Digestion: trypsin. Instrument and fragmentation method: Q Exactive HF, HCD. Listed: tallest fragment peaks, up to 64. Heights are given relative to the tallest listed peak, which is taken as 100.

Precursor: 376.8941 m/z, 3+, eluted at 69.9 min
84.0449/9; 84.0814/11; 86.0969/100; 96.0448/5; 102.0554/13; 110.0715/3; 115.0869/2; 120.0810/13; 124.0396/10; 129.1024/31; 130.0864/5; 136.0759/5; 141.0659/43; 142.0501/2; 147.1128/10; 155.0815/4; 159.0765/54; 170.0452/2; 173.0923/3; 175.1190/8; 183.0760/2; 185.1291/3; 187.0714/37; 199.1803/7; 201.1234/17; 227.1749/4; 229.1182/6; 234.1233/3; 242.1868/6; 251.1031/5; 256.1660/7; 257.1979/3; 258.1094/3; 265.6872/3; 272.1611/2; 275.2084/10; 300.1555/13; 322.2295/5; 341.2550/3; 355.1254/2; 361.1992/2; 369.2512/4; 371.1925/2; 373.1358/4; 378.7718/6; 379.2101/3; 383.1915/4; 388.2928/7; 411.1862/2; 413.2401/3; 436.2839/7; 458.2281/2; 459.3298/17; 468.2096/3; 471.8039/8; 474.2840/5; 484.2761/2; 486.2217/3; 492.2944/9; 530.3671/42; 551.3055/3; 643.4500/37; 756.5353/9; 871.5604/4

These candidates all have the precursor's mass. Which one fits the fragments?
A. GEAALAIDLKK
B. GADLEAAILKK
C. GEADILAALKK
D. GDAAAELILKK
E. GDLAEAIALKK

C - GEADILAALKK.

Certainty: near certain
Marked peaks: Imm-E-H2O = 84.0449 | Imm-K-NH3 = 84.0814 | Imm-L/I = 86.0969 | Imm-E = 102.0554 | y1-H2O = 129.1024 | y1-NH3 = 130.0864 | y1 = 147.1128 | a2 = 159.0765 | int. LA = 185.1291 | b2 = 187.0714 | int. IL-CO = 199.1803 | int. DI-CO = 201.1234 | int. IL = 227.1749 | int. DI = 229.1182 | int. LK = 242.1868 | int. LAA = 256.1660 | y2-H2O = 257.1979 | b3 = 258.1094 | y5++ = 265.6872 | y2 = 275.2084 | int. ADI = 300.1555 | y6++ = 322.2295 | b4-H2O = 355.1254 | int. ILAA = 369.2512 | b4 = 373.1358 | y7++ = 378.7718 | y3 = 388.2928 | int. ADIL = 413.2401 | y8++ = 436.2839 | a5 = 458.2281 | y4 = 459.3298 | b5-H2O = 468.2096 | y9++ = 471.8039 | b5 = 486.2217 | y5 = 530.3671 | y6 = 643.4500 | y7 = 756.5353 | y8 = 871.5604